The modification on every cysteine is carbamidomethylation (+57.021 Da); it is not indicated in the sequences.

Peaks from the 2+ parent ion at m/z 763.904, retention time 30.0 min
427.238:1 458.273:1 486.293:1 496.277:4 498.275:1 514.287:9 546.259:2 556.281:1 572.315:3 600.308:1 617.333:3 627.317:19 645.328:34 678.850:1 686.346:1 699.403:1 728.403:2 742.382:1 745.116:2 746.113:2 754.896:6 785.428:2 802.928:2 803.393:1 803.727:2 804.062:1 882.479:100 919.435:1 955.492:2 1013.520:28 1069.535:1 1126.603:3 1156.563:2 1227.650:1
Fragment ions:
y4	458.273
y5	572.315
y7	728.403
y8	785.428
y9	882.479
y10	1013.520
y11	1126.603
y12	1227.650
y13++	678.850
b5	514.287
b6	645.328
b7	742.382
b10	955.492
b11	1069.535
b12	1156.563
b5-H2O	496.277
b6-H2O	627.317
a5	486.293
a6	617.333
precursor-H2O++	754.896
ID: VAETLMPGGVNSPVR
P(correct): 0.99
Mods: none
Chemical formula: C65H111N19O21S
Theoretical neutral mass: 1525.7923 Da
Observed mass: 1525.793 Da
Order taken from the database: V1-A2, G9-V10, P13-R15

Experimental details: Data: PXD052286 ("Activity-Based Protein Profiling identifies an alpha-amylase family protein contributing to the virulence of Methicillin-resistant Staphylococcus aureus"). Biological source: Staphylococcus aureus. Recorded for this sample: strain: USA300 JE2; material: cells; medium: tryptic soy agar with 100 mM MgCl2; time: 24 h growth; extract: streptavidin enrichment of probe-labelled proteins. Protein cleavage by trypsin. Acquired on LTQ Orbitrap with CID.